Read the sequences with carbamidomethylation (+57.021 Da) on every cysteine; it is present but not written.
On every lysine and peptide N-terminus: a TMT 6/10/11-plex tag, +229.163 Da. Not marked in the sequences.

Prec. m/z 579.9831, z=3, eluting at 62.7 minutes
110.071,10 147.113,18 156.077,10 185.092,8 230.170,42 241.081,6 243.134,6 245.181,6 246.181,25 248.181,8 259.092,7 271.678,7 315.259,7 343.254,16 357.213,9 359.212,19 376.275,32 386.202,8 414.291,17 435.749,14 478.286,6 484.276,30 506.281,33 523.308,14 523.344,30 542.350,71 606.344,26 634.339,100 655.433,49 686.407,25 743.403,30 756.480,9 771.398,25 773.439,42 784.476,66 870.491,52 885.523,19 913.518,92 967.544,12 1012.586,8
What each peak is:
* 376.275 = y1
* 523.344 = y2
* 686.407 = y3
* 773.439 = y4
* 870.491 = y5
* 435.749 = y5^2
* 967.544 = y6
* 484.276 = y6^2
* 359.212 = b1
* 506.281 = b2
* 634.339 = b3
* 771.398 = b4
* 386.202 = b4^2
* 478.286 = a2
* 606.344 = a3
* 743.403 = a4
* 185.092 = int PS
* 110.071 = Imm-H
* 230.170 = cleaved tag
Proposed peptide: EFQHPPSYFK
Estimated confidence: almost certain
Mods: only the fixed ones; Calculated monoisotopic mass: 1736.9292 Da; Protein's organism: Mus musculus; Precursor neutral mass: 1736.927 Da; Order taken from the database: none

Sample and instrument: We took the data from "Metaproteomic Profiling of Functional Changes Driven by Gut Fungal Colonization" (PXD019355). Taxon: Mus musculus. Conditions of this sample: material: jejunal tissue. Protease for the digest: trypsin. The measurements used Orbitrap Fusion Lumos as the mass spectrometer and HCD for fragmentation.